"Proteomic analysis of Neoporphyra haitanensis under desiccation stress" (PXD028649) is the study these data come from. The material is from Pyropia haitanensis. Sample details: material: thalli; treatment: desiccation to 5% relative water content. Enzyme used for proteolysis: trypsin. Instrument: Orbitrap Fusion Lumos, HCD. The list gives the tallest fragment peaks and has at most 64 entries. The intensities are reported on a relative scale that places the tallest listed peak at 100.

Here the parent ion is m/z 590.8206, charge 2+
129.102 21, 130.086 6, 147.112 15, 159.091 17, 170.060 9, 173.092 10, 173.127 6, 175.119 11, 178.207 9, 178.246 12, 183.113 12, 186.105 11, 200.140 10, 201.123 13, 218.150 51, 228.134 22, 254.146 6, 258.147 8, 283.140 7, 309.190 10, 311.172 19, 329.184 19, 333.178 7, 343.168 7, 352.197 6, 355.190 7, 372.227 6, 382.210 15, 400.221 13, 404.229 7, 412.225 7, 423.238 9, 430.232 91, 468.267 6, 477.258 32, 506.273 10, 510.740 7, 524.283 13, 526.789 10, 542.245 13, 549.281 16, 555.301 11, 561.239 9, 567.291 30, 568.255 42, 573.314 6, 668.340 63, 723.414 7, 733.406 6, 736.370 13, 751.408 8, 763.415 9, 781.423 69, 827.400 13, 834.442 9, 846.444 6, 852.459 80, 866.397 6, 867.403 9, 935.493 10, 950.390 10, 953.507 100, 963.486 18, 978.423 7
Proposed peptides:
  AGVTALTHPDAK [99%]
Modified residues: none | Formula: C51H85N15O17 | Calculated monoisotopic mass: 1179.6248 Da | Intensity explained: 73% | Bond coverage: 11 of 11 | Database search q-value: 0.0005
Assignments:
129.102 21 y1-H2O+, 130.086 6 y1-NH3+, 147.112 15 y1+, 159.091 17 unassigned, 170.060 9 unassigned, 173.092 10 internal TA, 173.127 6 unassigned, 175.119 11 unassigned, 178.207 9 unassigned, 178.246 12 unassigned, 183.113 12 unassigned, 186.105 11 unassigned, 200.140 10 a3+, 201.123 13 y2-NH3+, 218.150 51 y2+, 228.134 22 b3+, 254.146 6 unassigned, 258.147 8 internal GVT, 283.140 7 unassigned, 309.190 10 unassigned, 311.172 19 b4-H2O+, 329.184 19 b4+, 333.178 7 y3+, 343.168 7 unassigned, 352.197 6 internal LTH, 355.190 7 unassigned, 372.227 6 a5+, 382.210 15 b5-H2O+, 400.221 13 b5+, 404.229 7 unassigned, 412.225 7 y4-H2O+, 423.238 9 internal ALTH, 430.232 91 y4+, 468.267 6 unassigned, 477.258 32 y9++, 506.273 10 unassigned, 510.740 7 unassigned, 524.283 13 unassigned, 526.789 10 y10++, 542.245 13 unassigned, 549.281 16 y5-H2O+, 555.301 11 y11++, 561.239 9 unassigned, 567.291 30 y5+, 568.255 42 unassigned, 573.314 6 unassigned, 668.340 63 y6+, 723.414 7 a8+, 733.406 6 b8-H2O+, 736.370 13 unassigned, 751.408 8 b8+, 763.415 9 y7-H2O+, 781.423 69 y7+, 827.400 13 unassigned, 834.442 9 y8-H2O+, 846.444 6 unassigned, 852.459 80 y8+, 866.397 6 unassigned, 867.403 9 unassigned, 935.493 10 y9-H2O+, 950.390 10 unassigned, 953.507 100 y9+, 963.486 18 b10+, 978.423 7 unassigned